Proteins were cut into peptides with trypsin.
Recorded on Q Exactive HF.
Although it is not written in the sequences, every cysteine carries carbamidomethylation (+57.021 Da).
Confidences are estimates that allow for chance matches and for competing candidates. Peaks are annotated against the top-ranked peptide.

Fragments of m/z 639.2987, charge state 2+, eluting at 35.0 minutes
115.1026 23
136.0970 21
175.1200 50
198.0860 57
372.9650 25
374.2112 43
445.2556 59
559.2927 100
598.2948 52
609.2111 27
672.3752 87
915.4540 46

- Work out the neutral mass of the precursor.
  1276.583 Da, from (m/z − 1.00728) × 2.

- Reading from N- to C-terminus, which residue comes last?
  R = arginine.

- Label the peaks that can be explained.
  y1+ 175.1200, b2-H2O+ 198.0860, y3+ 374.2112, y4+ 445.2556, y5+ 559.2927, y6+ 672.3752, y8+ 915.4540

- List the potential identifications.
  QSM(ox)NEINAAQR, almost certain, 99%